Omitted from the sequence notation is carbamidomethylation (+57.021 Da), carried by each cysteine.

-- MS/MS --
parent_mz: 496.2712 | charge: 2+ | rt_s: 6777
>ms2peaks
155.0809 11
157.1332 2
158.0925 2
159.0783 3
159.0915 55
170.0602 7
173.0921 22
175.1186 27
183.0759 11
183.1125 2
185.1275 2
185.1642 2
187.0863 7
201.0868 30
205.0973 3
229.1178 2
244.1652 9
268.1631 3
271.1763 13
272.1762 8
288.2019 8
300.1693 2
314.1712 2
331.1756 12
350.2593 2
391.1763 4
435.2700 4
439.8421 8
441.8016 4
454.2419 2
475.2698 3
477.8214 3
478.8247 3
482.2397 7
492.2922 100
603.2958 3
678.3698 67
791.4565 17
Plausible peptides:
* EALWGFIR (high, 99%)
Modified residues: none
Molecular formula: C48H70N12O11
Calculated mass: 990.5287 Da
Explained intensity: 85%
Bonds covered: 6 of 7
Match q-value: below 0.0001
Protein match: Lysine--tRNA ligase (lysS, Q5LW87)
Organism: Ruegeria pomeroyi
Precursor neutral mass: 990.528 Da
Fragment ions:
- 157.1332: internal AL-CO
- 158.0925: y1-NH3+
- 159.0915: imm W
- 173.0921: a2+
- 175.1186: y1+
- 183.0759: b2-H2O+
- 185.1275: internal AL
- 201.0868: b2+
- 205.0973: internal GF
- 271.1763: y2-NH3+
- 272.1762: internal LW-CO
- 288.2019: y2+
- 300.1693: internal LW
- 314.1712: b3+
- 331.1756: y5-NH3++
- 391.1763: internal WGF
- 435.2700: y3+
- 475.2698: y4-NH3+
- 482.2397: b4-H2O+
- 492.2922: y4+
- 678.3698: y5+
- 791.4565: y6+

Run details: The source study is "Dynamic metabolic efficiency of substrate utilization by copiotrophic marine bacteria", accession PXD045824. The study's record names Alteromonas macleodii and Ruegeria pomeroyi DSS-3. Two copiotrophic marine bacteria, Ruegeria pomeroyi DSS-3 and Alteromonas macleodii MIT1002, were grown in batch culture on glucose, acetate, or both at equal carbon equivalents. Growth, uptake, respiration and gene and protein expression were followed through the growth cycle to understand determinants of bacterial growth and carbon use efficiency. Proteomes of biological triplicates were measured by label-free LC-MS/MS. The sample: strain: DSS-3; material: cells; medium: acetate. Proteins were subjected to digestion with trypsin. Data acquired on Orbitrap Fusion.